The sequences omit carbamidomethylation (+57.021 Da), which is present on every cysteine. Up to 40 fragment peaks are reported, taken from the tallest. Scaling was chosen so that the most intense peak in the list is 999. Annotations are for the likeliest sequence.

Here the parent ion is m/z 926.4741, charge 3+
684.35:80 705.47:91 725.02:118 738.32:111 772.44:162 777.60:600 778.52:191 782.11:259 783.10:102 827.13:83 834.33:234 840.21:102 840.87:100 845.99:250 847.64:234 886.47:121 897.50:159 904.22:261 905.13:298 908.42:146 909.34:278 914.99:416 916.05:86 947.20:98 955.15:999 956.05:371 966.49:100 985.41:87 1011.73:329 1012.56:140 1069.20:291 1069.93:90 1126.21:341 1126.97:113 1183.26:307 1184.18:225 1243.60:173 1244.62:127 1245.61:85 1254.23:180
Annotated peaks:
772.44	y8
909.34	y9 +H
966.49	y10 +G
725.02	y16^2+
782.11	y17^2+ +N
847.64	y18^2+ +M
955.15	y20^2+ +TN
1011.73	y21^2+ +I
1069.20	y22^2+ +D
1126.21	y23^2+ +N
1183.26	y24^2+ +N
845.99	y26^3+ +GL
738.32	b7-H2O
Leading candidate: ELGLNNDITNMNGGAIALGHPLAASGTR 0.90
Modifications: none | Measured neutral mass: 2776.400 Da | Order taken from the database: E1-L2, G3-L4, T9-N10, G13-L18, P21-R28

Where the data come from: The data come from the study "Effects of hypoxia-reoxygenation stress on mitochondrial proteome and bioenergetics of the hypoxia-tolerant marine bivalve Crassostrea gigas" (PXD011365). This sample is of Magallana gigas origin. Recorded for this sample: material: gill mitochondria; extract: phosphoprotein-enriched mitochondrial proteins. Proteins were cut into peptides with trypsin. Fragment tolerance: 0.5 m/z.